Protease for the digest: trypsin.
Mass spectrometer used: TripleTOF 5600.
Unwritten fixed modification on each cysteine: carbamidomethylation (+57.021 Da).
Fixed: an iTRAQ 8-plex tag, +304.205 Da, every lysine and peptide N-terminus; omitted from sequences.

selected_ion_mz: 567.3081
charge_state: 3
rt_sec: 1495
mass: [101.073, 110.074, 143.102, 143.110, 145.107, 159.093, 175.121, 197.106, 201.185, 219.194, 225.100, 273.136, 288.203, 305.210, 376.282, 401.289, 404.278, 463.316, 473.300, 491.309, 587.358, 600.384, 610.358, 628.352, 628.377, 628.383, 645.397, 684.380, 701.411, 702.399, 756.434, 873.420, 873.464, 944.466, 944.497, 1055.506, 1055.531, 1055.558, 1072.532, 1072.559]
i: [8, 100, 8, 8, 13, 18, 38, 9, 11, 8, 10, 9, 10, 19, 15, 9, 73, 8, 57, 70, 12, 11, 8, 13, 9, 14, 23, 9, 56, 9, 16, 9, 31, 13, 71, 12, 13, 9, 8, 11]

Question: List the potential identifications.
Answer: {"VSHQAGDNWLIR": 0.99}

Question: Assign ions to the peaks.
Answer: 175.121 = y1; 288.203 = y2; 401.289 = y3; 587.358 = y4; 701.411 = y5; 873.464 = y7; 944.497 = y8; 1072.559 = y9; 404.278 = b1; 491.309 = b2; 628.377 = b3; 756.434 = b4; 684.380 = y5-NH3; 1055.531 = y9-NH3; 473.300 = b2-H2O; 610.358 = b3-H2O; 376.282 = a1; 463.316 = a2; 600.384 = a3; 197.106 = SH-CO internal; 225.100 = SH internal; 110.074 = imm(H); 159.093 = imm(W)